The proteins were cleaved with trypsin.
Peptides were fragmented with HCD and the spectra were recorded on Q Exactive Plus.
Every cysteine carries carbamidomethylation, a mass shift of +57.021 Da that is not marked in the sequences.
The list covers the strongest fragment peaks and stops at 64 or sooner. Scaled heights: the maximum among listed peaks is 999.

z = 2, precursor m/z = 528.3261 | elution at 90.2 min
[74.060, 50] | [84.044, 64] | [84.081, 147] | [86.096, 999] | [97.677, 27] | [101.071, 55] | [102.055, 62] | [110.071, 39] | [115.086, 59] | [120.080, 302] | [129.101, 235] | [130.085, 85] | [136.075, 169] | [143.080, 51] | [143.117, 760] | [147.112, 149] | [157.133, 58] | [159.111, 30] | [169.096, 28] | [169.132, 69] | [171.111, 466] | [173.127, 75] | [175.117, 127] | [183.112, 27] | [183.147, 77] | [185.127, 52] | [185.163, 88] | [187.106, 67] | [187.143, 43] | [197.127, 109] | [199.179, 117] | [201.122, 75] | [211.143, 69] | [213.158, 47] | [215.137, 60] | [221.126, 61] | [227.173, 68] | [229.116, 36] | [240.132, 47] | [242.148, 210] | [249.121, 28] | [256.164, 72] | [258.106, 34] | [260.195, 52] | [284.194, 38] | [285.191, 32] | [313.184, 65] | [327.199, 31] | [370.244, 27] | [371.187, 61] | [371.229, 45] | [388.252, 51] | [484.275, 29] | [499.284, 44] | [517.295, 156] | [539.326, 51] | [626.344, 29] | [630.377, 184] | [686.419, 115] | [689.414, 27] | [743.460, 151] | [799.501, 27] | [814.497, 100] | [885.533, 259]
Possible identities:
#1 AVAALIEQLK: very high
Modified residues: none | Molecular formula: C48H86N12O14 | Precursor error: -0.9 ppm | Explained intensity: 71% | Backbone bonds with an ion: 8 of 9 | Measured neutral mass: 1054.638 Da
Annotated peaks: 84.04 is imm. E-H2O, 84.08 is imm. K-NH3, 86.10 is imm. L/I, 101.07 is imm. Q, 102.06 is imm. E, 115.09 is int(AA-CO), 129.10 is y1-H2O, 130.09 is y1-NH3, 143.08 is int(AA), 143.12 is a2, 147.11 is y1, 157.13 is int(AL-CO), 171.11 is b2, 185.13 is int(AL), 199.18 is int(LI-CO), 227.17 is int(LI), 242.15 is b3, 256.16 is int(AAL), 258.11 is int(EQ), 260.20 is y2, 285.19 is a4, 313.18 is b4, 370.24 is y3-H2O, 371.19 is int(IEQ), 371.23 is y3-NH3, 388.25 is y3, 484.28 is int(LIEQ), 499.28 is y4-H2O, 517.30 is y4, 630.38 is y5, 743.46 is y6, 814.50 is y7, 885.53 is y8